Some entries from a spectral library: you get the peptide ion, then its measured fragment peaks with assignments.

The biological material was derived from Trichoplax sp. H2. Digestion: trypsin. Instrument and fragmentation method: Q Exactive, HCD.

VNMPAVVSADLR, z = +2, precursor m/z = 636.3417
[96.7541, 8]  [96.7610, 4]  [101.0712, 6]  [102.0552, 6]  [104.0532, 8](imm. M)
[120.0808, 35]  [127.0499, 3]  [129.1023, 16]  [130.0862, 8]  [136.0755, 15]
[141.1021, 8](internal-PA-CO)  [147.1125, 11]  [155.0448, 7]  [159.0762, 4](internal-SA)  [159.1127, 11](internal-VS-CO)
[169.0969, 19](internal-PA)  [169.1337, 5]  [171.1485, 3]  [172.0710, 12]  [173.1286, 11]
[175.1184, 13](y1)  [185.1642, 5]  [186.0867, 4]  [186.1227, 9](a2)  [187.1075, 7](internal-VS)
[187.1430, 4]  [197.0920, 15](b2-NH3)  [201.1225, 7]  [214.1183, 100](b2)  [233.1644, 9]
[245.0756, 4]  [249.1594, 5]  [268.1641, 10](internal-PAV)  [270.1078, 5]  [274.1873, 9]
[284.0871, 7]  [287.1339, 5]  [288.2021, 40](y2)  [300.1372, 6](internal-MPA)  [328.1302, 3](b3-NH3)
[345.1588, 7](b3)  [367.2342, 4](internal-PAVV)  [384.1525, 2]  [450.2699, 4]  [464.2668, 16](y9^2)
[523.7616, 4]  [561.2953, 11](y5)  [564.3118, 7]  [624.2966, 7]  [660.3651, 17](y6)
[676.2939, 3]  [678.2494, 4]  [725.3424, 9]  [759.4294, 15](y7)  [760.4146, 5]
[772.3465, 3]  [824.4144, 10]  [830.4731, 13](y8)  [871.4139, 5]  [872.4778, 4]
[923.4791, 5]  [927.5240, 71](y9)  [971.4973, 8]  [1058.5576, 6](y10)
Probability: 99%

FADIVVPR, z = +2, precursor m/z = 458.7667
[69.0704, 2]  [70.0657, 19](imm. P)  [72.0813, 37](imm. V)  [74.0606, 5]  [75.9457, 1]
[84.0446, 7]  [84.0812, 15]  [85.7646, 1]  [86.0968, 90](imm. L/I)  [88.0395, 3](imm. D)
[96.7580, 6]  [98.0603, 2]  [101.0710, 2]  [102.0550, 5]  [110.0713, 2]
[117.0657, 1]  [120.0718, 2]  [120.0807, 100](imm. F)  [129.1021, 19]  [130.0860, 5]
[136.0756, 11]  [143.1176, 12]  [145.0967, 3]  [147.1125, 9]  [157.1332, 6]
[159.0758, 2]  [159.1124, 2]  [170.7120, 1]  [171.1125, 2]  [173.0920, 6]
[173.1278, 7]  [175.1186, 14](y1)  [183.1123, 2]  [185.1271, 2]  [185.1644, 2]
[187.1447, 1]  [191.1174, 39](a2)  [191.1335, 3]  [197.1287, 2](internal-VP)  [199.1798, 5]
[200.1382, 1]  [201.0870, 2]  [201.1230, 16](internal-DI-CO)  [204.1337, 5]  [219.1122, 18](b2)
[229.1176, 5](internal-DI)  [240.1347, 1]  [255.1446, 7](y2-NH3)  [260.1965, 5]  [272.1724, 9](y2)
[288.2021, 2]  [334.1384, 16](b3)  [355.2033, 2]  [371.2379, 8](y3)  [388.2513, 2]
[419.2292, 5]  [425.4410, 1]  [470.3070, 30](y4)  [517.2951, 2]  [531.2830, 2]
[580.3989, 2]  [583.3922, 8](y5)  [698.4189, 17](y6)  [769.4484, 2](y7)
Probability: 99%